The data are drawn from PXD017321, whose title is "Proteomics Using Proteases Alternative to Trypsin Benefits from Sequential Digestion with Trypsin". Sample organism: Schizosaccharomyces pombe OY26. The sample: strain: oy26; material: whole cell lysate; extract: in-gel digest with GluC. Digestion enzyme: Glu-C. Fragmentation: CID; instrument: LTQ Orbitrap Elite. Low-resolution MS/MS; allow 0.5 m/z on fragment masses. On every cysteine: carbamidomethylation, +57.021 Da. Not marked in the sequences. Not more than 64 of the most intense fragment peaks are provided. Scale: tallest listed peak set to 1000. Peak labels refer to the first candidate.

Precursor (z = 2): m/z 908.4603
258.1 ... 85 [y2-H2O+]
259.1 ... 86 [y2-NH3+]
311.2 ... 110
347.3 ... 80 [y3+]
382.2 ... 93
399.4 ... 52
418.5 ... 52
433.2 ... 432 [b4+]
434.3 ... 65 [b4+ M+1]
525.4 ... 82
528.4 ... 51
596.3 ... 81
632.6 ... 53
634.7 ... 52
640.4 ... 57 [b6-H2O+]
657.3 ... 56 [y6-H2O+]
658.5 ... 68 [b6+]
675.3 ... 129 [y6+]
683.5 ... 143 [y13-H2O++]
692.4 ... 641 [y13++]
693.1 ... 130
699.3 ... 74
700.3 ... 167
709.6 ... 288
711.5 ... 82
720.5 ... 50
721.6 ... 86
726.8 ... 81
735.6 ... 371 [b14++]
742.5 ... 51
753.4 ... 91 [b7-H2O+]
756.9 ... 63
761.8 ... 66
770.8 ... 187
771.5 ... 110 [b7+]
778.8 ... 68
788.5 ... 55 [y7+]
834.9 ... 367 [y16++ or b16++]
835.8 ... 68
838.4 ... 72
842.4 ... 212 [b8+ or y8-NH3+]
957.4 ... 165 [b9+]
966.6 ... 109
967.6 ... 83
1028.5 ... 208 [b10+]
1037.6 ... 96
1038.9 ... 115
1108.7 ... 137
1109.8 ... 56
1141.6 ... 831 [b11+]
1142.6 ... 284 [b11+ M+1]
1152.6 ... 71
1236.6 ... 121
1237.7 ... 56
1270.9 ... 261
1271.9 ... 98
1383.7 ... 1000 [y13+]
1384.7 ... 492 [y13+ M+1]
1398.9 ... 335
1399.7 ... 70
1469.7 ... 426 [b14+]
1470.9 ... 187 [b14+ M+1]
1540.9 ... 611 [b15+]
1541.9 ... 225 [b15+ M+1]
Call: FGLDPKLADAIEQAAQE
Confidence in the match: 99%
PTMs: none; Intensity explained: 67%; Bond coverage: 8 of 16; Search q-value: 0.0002